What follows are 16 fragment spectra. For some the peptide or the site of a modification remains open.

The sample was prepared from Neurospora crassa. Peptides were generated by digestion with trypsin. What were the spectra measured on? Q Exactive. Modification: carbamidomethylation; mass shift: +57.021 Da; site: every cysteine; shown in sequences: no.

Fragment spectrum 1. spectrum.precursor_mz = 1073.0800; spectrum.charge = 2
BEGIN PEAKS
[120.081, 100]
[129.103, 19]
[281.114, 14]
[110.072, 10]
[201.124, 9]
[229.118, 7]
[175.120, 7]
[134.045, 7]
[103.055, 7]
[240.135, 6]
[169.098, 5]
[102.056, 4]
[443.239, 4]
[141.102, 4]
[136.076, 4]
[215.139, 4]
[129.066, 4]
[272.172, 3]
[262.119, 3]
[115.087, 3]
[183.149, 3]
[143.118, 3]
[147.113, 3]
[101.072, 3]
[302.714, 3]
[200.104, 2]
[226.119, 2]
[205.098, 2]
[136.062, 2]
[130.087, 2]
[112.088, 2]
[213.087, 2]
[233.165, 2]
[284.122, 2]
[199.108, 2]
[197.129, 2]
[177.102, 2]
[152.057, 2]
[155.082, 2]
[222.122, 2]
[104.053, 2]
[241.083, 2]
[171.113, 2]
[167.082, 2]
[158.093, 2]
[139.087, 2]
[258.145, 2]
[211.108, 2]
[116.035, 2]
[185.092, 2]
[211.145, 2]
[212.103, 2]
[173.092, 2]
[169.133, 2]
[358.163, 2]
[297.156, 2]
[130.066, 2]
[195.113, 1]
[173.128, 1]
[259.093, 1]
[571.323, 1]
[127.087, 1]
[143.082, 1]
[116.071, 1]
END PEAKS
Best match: no reliable match

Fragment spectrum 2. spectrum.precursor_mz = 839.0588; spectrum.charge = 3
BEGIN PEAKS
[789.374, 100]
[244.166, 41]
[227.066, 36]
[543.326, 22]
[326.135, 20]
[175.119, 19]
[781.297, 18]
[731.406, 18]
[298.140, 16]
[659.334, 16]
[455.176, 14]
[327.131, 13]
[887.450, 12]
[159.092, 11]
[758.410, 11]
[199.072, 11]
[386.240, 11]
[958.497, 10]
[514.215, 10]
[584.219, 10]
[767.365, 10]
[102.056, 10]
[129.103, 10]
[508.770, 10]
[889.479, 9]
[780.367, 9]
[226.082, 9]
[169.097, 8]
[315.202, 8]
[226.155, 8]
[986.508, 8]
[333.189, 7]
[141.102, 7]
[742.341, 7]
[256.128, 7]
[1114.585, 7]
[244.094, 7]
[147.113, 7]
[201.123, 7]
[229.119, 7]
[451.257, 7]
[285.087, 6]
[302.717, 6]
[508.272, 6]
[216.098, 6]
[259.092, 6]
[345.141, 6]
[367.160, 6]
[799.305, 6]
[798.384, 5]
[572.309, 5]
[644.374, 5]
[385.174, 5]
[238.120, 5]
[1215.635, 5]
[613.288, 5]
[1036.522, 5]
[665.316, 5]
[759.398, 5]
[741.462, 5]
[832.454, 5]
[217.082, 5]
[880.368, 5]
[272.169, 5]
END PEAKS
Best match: unknown

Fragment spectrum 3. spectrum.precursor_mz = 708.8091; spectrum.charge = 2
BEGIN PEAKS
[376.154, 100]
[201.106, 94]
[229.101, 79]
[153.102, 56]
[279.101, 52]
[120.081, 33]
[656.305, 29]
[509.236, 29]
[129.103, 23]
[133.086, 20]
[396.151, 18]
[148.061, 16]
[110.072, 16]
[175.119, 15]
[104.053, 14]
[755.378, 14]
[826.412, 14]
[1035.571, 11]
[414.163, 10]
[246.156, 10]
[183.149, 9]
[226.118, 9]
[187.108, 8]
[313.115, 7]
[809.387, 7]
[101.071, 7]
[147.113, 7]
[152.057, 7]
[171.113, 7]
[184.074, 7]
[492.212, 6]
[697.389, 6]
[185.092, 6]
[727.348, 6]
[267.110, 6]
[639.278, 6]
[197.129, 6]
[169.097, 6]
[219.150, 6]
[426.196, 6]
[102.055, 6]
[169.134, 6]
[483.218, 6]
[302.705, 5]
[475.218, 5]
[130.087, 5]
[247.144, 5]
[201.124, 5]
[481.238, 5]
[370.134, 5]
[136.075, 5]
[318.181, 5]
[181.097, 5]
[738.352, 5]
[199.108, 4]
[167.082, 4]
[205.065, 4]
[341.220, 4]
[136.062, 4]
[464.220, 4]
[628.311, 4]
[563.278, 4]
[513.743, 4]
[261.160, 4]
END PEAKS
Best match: TS[+79.9663]NELFVAVPME - 60%; else T[+79.9663]SNELFVAVPME - 5%
Localization is not certain.
Peak identities for the first candidate:
102.055,imm. E
104.053,imm. M
120.081,imm. F
148.061,y1
279.101,y2
318.181,int FVA
376.154,y3
414.163,b4-H3PO4
475.218,y4

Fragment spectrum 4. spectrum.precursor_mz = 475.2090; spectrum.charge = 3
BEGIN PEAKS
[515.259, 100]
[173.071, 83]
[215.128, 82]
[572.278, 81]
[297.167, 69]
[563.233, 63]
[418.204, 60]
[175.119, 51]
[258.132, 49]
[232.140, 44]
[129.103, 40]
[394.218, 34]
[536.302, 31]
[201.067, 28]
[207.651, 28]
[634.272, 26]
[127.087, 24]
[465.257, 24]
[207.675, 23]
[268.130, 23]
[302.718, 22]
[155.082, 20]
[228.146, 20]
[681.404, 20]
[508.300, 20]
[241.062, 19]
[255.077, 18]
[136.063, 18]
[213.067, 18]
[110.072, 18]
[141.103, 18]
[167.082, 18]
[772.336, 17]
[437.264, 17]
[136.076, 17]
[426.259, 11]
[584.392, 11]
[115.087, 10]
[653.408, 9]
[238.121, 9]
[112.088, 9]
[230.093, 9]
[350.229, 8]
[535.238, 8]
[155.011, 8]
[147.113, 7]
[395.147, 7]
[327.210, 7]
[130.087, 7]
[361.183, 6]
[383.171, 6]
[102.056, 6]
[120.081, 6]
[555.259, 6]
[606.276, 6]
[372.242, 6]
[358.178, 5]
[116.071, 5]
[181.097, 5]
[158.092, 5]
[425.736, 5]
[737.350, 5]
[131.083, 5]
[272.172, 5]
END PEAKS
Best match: none found

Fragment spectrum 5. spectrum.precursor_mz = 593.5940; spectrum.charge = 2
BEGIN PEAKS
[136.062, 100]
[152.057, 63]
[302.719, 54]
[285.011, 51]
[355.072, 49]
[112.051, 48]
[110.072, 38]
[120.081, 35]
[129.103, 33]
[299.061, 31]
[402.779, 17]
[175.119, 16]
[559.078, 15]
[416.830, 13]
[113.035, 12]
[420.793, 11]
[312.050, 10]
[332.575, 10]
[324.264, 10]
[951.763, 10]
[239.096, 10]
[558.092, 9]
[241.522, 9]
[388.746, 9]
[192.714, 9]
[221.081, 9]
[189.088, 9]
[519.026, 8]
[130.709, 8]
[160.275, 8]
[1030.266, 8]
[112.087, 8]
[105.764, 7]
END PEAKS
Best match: not identified

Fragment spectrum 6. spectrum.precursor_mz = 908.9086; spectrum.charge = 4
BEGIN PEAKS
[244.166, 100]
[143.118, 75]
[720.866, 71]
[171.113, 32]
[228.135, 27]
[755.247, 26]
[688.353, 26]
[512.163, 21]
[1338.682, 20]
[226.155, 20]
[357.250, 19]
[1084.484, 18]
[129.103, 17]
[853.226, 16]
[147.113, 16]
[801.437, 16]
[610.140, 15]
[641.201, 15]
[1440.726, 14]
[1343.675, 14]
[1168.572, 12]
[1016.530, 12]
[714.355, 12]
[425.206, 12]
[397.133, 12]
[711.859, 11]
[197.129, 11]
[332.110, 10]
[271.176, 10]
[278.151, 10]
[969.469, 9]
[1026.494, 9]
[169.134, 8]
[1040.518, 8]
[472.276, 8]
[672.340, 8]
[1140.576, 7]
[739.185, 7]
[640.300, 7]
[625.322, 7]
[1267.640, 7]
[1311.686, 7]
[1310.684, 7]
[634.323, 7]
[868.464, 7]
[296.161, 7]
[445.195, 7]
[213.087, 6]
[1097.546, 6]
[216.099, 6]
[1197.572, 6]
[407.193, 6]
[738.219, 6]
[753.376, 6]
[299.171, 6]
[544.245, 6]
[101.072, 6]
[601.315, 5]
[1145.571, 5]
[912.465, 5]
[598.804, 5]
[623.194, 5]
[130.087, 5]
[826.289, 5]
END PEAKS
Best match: no peptide assigned

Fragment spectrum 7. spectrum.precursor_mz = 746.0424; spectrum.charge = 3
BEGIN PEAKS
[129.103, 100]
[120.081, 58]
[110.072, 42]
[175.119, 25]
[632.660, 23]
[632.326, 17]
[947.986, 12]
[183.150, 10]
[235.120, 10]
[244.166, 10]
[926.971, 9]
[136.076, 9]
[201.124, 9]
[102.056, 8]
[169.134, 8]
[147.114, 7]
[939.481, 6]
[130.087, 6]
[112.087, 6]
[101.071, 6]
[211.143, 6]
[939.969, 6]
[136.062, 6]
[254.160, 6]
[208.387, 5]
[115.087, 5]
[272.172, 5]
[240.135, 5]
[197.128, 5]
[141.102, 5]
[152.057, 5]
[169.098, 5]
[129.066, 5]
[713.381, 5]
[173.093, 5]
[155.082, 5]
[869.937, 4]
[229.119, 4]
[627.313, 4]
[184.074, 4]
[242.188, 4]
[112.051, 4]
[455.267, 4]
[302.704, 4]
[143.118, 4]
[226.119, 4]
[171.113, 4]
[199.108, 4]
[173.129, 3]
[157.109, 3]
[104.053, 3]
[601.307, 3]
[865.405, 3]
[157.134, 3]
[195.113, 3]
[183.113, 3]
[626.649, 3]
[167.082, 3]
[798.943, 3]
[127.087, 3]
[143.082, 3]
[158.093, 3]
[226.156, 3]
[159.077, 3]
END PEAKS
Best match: no reliable match

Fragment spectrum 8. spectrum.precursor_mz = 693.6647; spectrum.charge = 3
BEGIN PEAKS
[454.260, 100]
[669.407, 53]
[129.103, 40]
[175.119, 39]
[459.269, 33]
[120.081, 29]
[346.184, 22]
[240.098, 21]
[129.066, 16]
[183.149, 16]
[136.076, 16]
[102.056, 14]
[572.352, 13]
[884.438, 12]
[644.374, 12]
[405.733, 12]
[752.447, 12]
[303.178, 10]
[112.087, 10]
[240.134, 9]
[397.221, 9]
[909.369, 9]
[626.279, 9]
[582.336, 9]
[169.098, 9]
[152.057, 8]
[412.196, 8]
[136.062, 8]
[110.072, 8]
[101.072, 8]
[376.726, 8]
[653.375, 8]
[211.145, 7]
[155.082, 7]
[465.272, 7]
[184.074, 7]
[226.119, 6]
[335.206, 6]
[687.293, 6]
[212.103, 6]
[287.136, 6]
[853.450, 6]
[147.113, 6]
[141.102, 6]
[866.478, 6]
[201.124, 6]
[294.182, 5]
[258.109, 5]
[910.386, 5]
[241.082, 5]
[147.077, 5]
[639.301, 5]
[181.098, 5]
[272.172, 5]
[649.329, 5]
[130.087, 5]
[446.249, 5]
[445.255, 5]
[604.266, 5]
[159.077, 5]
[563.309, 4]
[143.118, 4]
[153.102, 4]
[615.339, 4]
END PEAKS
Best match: EQEKEKVEDNT[+79.9663]PILGNR - 99%
Peak identities:
101.072,imm. Q
102.056,a1
112.087,imm. R-NH3
175.119,y1
240.098,b2-H2O
241.082,b2-NH3
258.109,b2
335.206,y6++
346.184,y3
376.726,y7-H3PO4++
459.269,y4
572.352,y5
626.279,b5-H2O
669.407,y6
752.447,y7-H3PO4
853.450,b7-H2O
866.478,y8-H3PO4

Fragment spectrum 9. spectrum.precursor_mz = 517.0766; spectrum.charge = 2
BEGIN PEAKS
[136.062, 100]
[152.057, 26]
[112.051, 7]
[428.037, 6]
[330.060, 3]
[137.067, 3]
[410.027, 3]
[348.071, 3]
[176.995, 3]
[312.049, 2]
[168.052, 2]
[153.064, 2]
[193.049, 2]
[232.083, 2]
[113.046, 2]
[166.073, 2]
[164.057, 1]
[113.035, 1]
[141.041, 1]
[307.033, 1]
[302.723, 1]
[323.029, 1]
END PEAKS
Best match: no confident match

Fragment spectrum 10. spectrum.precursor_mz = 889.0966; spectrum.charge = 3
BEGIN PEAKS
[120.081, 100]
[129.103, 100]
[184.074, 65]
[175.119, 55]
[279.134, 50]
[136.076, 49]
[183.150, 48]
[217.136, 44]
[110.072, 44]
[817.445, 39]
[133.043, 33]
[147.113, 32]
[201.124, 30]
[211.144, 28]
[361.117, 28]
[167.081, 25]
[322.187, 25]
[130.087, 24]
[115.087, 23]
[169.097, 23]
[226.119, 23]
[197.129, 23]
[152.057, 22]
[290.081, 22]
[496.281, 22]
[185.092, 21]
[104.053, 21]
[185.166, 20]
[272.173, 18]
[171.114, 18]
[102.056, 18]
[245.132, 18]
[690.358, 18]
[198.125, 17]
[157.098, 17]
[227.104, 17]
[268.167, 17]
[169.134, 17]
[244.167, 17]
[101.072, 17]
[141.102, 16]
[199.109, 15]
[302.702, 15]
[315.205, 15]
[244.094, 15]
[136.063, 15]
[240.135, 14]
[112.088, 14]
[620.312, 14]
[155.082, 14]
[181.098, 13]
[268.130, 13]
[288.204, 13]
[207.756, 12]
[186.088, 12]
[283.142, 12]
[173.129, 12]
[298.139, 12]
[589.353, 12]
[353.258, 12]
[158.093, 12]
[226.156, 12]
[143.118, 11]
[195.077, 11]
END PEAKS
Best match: not identified

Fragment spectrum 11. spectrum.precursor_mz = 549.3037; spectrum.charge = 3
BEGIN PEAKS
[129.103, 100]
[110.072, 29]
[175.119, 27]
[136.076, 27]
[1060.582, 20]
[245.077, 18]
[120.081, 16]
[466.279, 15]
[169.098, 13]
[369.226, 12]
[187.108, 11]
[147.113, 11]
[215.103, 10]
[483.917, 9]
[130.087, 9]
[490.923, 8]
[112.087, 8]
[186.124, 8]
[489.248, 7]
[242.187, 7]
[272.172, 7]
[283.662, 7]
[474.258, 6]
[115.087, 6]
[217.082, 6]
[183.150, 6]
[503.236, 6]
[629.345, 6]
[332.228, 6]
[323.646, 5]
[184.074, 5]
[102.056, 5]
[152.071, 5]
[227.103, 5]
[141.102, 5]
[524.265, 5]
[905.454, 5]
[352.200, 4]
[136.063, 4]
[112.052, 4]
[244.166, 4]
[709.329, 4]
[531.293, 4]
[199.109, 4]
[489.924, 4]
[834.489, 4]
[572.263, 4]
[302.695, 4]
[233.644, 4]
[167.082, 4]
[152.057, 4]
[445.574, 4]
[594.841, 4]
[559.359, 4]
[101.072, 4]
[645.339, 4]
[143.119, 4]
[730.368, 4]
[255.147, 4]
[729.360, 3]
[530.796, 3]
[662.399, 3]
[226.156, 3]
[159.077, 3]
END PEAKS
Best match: VDELKPEFQNIGKK at M+1 - 90%
Peak identities:
101.072,imm. Q
102.056,imm. E
120.081,imm. F
129.103,y1-H2O
130.087,y1-NH3
147.113,y1
187.108,a2
215.103,b2
332.228,y3
530.796,y9++
531.293,y9++ isotope
559.359,y5
594.841,y10++
834.489,y7
1060.582,y9

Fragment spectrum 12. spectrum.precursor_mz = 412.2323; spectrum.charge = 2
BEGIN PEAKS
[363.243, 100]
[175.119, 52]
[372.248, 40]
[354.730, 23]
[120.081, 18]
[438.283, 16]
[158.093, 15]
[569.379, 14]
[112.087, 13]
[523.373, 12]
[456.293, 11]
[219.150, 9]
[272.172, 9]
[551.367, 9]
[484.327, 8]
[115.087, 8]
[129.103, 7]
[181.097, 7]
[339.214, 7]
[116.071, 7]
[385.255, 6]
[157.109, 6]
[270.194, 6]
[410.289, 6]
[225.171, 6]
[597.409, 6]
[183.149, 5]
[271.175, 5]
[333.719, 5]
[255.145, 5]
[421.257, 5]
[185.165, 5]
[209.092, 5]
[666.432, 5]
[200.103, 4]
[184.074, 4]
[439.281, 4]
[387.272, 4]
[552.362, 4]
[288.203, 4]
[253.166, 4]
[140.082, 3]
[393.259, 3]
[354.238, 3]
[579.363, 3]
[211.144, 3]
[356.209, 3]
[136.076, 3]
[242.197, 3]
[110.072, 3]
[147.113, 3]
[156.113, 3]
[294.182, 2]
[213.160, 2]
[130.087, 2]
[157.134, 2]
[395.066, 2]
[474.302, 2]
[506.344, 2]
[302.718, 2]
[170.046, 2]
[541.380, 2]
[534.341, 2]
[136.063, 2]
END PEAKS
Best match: no confident match

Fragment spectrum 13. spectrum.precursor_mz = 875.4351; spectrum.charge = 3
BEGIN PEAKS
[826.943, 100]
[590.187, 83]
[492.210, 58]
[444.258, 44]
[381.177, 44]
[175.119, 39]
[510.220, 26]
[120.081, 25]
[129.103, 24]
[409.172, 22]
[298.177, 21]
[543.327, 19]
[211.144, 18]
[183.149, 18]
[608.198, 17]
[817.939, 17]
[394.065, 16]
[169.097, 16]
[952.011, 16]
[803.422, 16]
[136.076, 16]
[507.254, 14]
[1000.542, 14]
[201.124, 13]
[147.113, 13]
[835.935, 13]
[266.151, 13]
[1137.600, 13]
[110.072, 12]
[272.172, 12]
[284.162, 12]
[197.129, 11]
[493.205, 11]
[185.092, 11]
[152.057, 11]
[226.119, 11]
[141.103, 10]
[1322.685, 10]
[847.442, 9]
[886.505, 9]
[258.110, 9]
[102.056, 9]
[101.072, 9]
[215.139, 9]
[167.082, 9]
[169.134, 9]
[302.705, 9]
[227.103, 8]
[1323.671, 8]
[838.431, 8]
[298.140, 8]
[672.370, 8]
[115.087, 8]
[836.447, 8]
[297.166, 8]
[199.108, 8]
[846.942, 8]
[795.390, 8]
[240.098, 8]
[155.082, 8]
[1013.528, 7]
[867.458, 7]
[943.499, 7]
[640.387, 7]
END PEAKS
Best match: unassigned

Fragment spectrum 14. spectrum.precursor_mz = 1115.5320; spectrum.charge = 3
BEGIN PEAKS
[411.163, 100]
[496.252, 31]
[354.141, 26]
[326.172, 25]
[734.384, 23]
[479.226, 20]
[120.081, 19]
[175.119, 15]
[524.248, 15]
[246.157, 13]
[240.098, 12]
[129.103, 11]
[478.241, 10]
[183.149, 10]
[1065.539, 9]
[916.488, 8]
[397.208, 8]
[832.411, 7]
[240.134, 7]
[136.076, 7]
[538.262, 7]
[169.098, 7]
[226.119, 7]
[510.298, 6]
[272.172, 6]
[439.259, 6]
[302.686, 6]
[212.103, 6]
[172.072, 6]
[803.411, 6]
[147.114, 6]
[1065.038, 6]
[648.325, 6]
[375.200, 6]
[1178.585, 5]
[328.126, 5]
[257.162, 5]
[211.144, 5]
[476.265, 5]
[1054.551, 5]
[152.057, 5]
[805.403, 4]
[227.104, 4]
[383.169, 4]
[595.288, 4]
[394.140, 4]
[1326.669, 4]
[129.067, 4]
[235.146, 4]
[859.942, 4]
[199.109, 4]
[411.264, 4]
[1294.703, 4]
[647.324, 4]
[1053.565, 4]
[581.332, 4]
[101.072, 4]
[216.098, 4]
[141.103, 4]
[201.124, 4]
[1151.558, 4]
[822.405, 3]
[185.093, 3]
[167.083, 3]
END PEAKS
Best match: [-17.0265]-QQNGIAPLDLAAGSFGVSQDLQHLS[+79.9663]PVYEAR - 90%
Peak identities:
101.072,imm. Q
120.081,imm. F
129.067,int AG
136.076,imm. Y
141.103,int AP-CO
169.098,int AP
172.072,int NG
175.119,y1
183.149,int PL-CO
211.144,int PL
212.103,a2
216.098,int SQ
240.098,b2
246.157,y2
326.172,int PLD
354.141,b3
375.200,y3
383.169,a4
394.140,b4-NH3
397.208,int APLD
411.163,b4
439.259,int PLDL
496.252,a5
524.248,b5
538.262,y4
581.332,int PLDLAA
595.288,b6
734.384,y6
803.411,y7-H3PO4
916.488,y8-H3PO4
1294.703,y11-H3PO4
1326.669,y25-H3PO4++

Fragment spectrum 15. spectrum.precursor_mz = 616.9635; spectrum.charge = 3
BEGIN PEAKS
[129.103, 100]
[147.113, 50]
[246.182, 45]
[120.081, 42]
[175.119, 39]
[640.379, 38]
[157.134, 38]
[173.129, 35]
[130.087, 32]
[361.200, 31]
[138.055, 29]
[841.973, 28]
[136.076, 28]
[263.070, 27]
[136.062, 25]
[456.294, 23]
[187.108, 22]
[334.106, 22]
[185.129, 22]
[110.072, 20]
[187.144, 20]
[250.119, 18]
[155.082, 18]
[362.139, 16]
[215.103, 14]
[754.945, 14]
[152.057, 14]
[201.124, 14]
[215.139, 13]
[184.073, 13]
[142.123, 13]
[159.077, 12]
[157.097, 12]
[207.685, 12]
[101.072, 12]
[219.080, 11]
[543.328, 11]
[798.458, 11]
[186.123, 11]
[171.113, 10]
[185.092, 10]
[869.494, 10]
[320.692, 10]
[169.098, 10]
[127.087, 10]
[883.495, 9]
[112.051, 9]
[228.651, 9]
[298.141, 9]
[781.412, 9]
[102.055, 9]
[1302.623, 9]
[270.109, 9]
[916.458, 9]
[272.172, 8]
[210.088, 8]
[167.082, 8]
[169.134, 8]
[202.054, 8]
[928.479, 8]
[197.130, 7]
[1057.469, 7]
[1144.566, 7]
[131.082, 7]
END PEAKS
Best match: unassigned

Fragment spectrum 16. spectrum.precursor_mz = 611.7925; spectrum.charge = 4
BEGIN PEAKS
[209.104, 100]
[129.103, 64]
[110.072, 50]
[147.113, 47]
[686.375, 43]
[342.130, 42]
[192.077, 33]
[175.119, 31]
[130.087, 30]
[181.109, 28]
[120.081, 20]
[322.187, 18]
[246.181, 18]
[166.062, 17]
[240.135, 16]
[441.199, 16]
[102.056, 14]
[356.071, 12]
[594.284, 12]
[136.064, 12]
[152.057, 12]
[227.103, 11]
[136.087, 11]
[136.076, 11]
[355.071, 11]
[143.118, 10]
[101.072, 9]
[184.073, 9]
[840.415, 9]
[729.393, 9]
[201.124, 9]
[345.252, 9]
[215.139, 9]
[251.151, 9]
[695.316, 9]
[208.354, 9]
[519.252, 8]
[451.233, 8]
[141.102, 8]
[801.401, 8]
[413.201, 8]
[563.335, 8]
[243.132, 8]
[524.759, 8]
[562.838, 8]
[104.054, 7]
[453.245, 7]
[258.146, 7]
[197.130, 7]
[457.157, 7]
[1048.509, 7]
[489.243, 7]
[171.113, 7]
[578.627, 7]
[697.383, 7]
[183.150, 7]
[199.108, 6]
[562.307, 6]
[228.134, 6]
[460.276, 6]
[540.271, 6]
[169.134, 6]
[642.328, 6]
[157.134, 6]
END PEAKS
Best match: no peptide assigned